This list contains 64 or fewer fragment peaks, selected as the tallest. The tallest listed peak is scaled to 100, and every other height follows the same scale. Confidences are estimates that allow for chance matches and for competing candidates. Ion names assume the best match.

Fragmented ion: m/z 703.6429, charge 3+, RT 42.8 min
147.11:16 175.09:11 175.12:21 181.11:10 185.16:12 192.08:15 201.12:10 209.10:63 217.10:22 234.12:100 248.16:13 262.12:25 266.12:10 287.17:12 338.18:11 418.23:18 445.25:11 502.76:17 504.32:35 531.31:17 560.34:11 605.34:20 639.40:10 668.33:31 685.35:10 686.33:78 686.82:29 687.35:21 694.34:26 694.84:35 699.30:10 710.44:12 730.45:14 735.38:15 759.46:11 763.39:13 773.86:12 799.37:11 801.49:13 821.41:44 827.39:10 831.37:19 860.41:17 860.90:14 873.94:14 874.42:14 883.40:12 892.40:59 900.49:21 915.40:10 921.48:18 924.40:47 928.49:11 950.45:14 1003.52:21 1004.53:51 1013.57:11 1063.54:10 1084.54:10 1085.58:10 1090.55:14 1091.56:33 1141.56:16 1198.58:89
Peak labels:
- y(1) +K, 147.11
- y(5), 699.30
- y(6) +K, 827.39
- y(12)(2+), 773.86
- y(13)(2+) +D, 831.37
- y(15)(2+) +GE, 924.40
- b(2) +NF, 262.12
- y(6)-64, 763.39
- y(13)-64(2+), 799.37
- y(15)-64(2+), 892.40
- y(15)-18(2+), 915.40
- a(2), 234.12
Sequence: NFGEDM(ox)TDDKLKEM(ox)FEK
Reliability: fairly confident, 90%
PTMs: oxidation on M6 and oxidation on M14
Elemental formula: C89H137N21O34S2
Calculated monoisotopic mass: 2107.9078 Da
Precursor error: -0.5 ppm
Organism: Nasonia vitripennis
Observed mass: 2107.907 Da
Order not shown by the fragments: N1-F2, G3-E4, M6-L11, E13-E16

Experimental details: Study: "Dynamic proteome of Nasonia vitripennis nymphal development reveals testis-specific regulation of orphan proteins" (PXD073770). Taxonomy: Nasonia vitripennis. The digesting enzyme was trypsin. Acquisition was done on Q Exactive HF.